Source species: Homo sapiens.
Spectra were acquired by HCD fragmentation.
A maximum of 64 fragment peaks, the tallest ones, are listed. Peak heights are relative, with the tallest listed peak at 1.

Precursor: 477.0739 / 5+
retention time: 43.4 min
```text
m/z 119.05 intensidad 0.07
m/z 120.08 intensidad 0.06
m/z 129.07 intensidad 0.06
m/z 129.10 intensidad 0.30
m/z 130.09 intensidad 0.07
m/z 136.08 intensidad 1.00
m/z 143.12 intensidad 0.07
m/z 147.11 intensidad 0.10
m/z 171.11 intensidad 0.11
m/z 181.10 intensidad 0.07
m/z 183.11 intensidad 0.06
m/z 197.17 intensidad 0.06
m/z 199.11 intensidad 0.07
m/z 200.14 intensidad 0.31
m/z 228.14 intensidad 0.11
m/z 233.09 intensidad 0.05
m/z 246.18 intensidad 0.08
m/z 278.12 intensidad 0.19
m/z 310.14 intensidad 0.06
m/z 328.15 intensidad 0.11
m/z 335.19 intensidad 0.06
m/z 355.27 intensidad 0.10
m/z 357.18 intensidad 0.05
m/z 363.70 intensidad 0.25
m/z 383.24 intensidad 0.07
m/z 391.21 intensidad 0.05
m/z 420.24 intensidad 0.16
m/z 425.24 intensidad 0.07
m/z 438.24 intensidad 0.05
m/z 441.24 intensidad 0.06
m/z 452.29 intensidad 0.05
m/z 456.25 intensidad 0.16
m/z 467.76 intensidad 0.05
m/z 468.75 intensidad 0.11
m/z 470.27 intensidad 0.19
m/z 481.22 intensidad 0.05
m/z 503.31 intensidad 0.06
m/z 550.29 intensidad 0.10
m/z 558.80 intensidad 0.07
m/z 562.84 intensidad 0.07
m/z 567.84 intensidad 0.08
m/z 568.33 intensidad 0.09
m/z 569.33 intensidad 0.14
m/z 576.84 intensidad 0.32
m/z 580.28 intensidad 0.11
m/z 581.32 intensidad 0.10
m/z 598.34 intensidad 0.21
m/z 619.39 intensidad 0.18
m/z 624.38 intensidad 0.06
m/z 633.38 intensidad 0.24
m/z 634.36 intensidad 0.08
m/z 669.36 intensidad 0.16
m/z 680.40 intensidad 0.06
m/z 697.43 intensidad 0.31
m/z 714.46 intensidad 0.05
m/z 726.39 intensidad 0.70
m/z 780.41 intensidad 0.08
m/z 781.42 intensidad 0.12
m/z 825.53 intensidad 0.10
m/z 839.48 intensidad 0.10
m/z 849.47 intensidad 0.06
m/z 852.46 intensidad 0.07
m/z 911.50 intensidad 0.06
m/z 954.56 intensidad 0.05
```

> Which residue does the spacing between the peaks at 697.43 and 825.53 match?
Difference 128.10, in line with lysine (K) (residue mass 128.09).

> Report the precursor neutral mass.
Neutral mass: 2380.333 Da; formula: (m/z − 1.00728) × 5.

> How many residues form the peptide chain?
Its length is 21 residues.

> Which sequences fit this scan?
#1 KIINEVKPTEIYNLGAQSHVK	confident

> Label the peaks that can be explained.
129.07 is internal GA, 129.10 is y1-H2O, 130.09 is y1-NH3, 136.08 is Imm-Y, 143.12 is internal LG-CO, 147.11 is y1, 171.11 is internal LG, 181.10 is internal PT-H2O, 199.11 is internal PT, 200.14 is internal IN-CO, 228.14 is internal IN, 246.18 is y2, 278.12 is internal YN, 310.14 is internal PTE-H2O, 328.15 is internal PTE, 335.19 is y6++, 355.27 is b3, 357.18 is internal INE, 363.70 is y7++, 383.24 is y3, 420.24 is y8++, 441.24 is internal PTEI, 452.29 is b4-NH3, 456.25 is internal INEV, 468.75 is y9-NH3++, 470.27 is y4, 503.31 is b9-H2O++, 550.29 is y10-NH3++, 558.80 is y10++, 567.84 is b10-H2O++, 568.33 is b10-NH3++, 576.84 is b10++, 598.34 is y5, 624.38 is b11-H2O++, 633.38 is b11++, 680.40 is b6-NH3, 697.43 is b6, 726.39 is y7, 825.53 is b7, 839.48 is y8

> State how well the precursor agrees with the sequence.
m/z calculated: 477.0696. Resulting error: +9.1 ppm.

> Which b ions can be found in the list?
b3, b6, b7, b10 and b11.